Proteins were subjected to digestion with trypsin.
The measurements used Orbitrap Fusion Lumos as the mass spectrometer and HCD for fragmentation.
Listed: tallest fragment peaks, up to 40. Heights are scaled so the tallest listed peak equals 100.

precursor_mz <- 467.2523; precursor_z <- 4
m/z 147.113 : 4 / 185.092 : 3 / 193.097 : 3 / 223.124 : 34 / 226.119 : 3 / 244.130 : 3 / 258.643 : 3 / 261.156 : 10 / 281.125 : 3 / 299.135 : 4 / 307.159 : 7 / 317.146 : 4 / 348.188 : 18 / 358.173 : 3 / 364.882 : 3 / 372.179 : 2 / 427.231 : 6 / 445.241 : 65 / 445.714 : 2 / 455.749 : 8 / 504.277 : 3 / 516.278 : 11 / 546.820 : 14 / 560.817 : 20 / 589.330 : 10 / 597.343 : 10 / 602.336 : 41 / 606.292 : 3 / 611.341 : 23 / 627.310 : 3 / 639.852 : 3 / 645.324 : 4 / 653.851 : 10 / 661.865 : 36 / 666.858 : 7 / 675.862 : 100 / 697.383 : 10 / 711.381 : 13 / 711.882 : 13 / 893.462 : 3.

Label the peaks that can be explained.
{"147.113": "y1", "261.156": "y2", "348.188": "y3", "445.241": "y4", "223.124": "y4 2+", "516.278": "y5", "258.643": "y5 2+", "645.324": "y6", "455.749": "b7 2+", "504.277": "b8 2+", "560.817": "b9 2+", "611.341": "b10 2+", "675.862": "b11 2+", "711.381": "b12 2+", "244.130": "y2-NH3", "427.231": "y4-H2O", "627.310": "y6-H2O", "893.462": "b7-NH3", "602.336": "b10-H2O 2+", "666.858": "b11-H2O 2+", "193.097": "a2", "185.092": "int(PS)", "281.125": "int(PSN-H2O)", "299.135": "int(PSN)", "711.882": "b12 2+ isotope"}

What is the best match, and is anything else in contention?
GYRTYLRPITEAPSNK
Confidence: secure

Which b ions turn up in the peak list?
b7, b8, b9, b10, b11 and b12.

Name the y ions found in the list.
y1, y2, y3, y4, y5 and y6.